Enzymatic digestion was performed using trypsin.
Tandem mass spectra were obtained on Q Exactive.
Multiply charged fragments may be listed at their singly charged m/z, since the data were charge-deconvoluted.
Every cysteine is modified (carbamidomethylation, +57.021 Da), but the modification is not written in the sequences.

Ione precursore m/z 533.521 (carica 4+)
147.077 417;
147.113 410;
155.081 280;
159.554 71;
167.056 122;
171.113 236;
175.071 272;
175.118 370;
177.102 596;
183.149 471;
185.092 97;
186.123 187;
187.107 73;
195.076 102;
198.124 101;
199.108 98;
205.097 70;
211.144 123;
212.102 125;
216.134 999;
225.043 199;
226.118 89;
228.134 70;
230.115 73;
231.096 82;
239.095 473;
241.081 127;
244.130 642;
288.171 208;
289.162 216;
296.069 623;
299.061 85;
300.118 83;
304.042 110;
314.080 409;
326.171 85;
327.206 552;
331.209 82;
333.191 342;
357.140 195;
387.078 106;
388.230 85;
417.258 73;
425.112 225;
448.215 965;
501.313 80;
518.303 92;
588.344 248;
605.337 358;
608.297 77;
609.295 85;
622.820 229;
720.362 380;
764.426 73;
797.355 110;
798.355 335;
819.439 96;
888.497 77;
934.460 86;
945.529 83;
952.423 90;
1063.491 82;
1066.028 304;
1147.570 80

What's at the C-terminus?
The residue is arginine (R).

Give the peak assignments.
- y1 +R, 175.118
- y2 +N, 289.162
- y3 +K, 417.258
- y4 +T, 518.303
- y5 +S, 605.337
- y6 +D, 720.362
- y7 +V, 819.439
- y8 +D, 934.460
- y9 +E, 1063.491
- b2 +SS, 175.071
- a2, 147.077
- a3, 244.130
- parent^2, 1066.028
- PLD internal, 326.171

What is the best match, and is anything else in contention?
SSPLDNKLNVEDVDSTKNR [near certain, 99%]

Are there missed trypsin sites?
2, namely after K7 and K17.

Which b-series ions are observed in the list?
b2.